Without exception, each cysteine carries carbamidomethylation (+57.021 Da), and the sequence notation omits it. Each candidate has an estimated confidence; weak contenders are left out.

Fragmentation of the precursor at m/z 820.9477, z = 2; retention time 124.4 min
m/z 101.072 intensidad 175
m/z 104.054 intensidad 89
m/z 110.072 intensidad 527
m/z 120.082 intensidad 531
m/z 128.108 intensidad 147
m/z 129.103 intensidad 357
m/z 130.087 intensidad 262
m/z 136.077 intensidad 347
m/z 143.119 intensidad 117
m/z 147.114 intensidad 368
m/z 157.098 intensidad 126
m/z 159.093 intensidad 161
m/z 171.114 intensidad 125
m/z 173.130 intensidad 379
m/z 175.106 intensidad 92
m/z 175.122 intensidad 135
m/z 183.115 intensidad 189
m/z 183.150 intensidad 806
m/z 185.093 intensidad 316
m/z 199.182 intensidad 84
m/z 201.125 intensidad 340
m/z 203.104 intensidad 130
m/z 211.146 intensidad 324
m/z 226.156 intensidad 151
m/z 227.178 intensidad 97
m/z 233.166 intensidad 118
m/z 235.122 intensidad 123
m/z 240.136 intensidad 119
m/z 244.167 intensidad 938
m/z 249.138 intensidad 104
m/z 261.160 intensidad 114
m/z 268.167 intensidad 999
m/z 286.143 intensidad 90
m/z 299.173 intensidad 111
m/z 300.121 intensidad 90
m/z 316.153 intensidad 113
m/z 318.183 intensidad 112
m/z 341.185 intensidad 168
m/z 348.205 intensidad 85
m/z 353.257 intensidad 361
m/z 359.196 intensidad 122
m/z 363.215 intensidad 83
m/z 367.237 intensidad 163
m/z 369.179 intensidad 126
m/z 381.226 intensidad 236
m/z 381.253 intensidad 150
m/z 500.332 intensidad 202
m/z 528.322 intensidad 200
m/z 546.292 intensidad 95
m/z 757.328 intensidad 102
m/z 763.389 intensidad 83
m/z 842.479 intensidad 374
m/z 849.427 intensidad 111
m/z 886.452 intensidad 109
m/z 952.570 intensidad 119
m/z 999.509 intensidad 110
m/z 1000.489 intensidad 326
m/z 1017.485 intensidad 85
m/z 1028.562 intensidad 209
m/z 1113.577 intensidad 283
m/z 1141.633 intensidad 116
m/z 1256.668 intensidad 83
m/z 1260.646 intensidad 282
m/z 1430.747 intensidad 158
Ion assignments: 147.114 = y1 +K, 244.167 = y2 +P, 381.226 = y3 +H, 886.452 = y7, 1000.489 = y8 +N, 1113.577 = y9 +I, 1430.747 = y12 +GLF, 211.146 = b2 +PL, 268.167 = b3 +G, 381.253 = b4 +L, 528.322 = b5 +F, 129.103 = y1-H2O, 130.087 = y1-NH3, 226.156 = y2-H2O, 363.215 = y3-H2O, 183.150 = a2, 353.257 = a4, 143.119 = internal LG-CO, 171.114 = internal LG, 233.166 = internal LF-CO, 235.122 = internal HP, 261.160 = internal LF, 318.183 = internal GLF, 110.072 = Imm-H, 120.082 = Imm-F, 136.077 = Imm-Y
Possible identities:
* PLGLFINNEYVHPK (0.99)
Modifications: none
Molecular formula: C78H117N19O20
Precursor error: +5.2 ppm
Backbone bonds with an ion: 9 of 13
From protein: Aldehyde dehydrogenase (NAD(P)(+)) (ALD5, A0A1D8PGT5)
Location: 23-36
Organism: Candida albicans
Measured neutral mass: 1639.881 Da
Peptide ends: one end was not made by the enzyme

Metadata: Sample source (organism): Candida albicans. Experimental condition: material: isolated mitochondria; extract: FASP trypsin digest. Proteins were cut into peptides with trypsin. Acquisition: HCD on LTQ Orbitrap Elite.